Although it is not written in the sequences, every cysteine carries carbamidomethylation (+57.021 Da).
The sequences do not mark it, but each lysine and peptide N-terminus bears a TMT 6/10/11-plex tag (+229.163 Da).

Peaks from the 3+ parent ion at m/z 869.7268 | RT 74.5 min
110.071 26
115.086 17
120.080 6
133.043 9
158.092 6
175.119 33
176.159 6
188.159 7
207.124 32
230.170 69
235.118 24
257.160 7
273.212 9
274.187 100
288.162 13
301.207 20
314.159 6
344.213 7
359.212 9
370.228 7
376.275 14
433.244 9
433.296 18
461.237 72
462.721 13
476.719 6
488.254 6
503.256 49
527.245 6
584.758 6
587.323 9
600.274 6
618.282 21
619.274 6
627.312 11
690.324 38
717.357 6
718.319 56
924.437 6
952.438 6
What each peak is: y1 175.119, y2 274.187, y5 503.256, y6 618.282, y7 717.357, b1 301.207, b2 461.237, b4 718.319, b6 952.438, b6^2+ 476.719, b7^2+ 527.245, b8^2+ 584.758, y1-NH3 158.092, y2-NH3 257.160, y6-H2O 600.274, a1 273.212, a2 433.244, a4 690.324, a6 924.437, internal-PH-CO 207.124, internal-PH 235.118, Imm-H 110.071, Imm-F 120.080, Imm-C(cam) 133.043, tag ion 230.170
Candidates, best first:
1. ACPCPHTN[Deamidated]SFATGCVVN[Deamidated]GGDVR | fairly high
2. ACPCPHTNSFATGCVVN[Deamidated]GGDVR at M+1 | very low
The 1 Da shift has two readings: isotope or deamidation.
Calculated monoisotopic mass: 2606.1515 Da
Share of listed intensity explained: 81%
Backbone bonds with an ion: 11 of 21
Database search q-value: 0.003
Protein: Laminin subunit alpha-3 (LAMA3, Q16787)
Location: 1733-1754
Neutral mass: 2606.159 Da

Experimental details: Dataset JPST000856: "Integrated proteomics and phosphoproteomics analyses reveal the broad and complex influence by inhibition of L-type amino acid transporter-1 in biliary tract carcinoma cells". Species sampled: Homo sapiens. Recorded for this sample: strain: KKU-213; material: biliary tract cancer cells; extract: whole proteome. Digest: trypsin. Spectrometer: Q Exactive.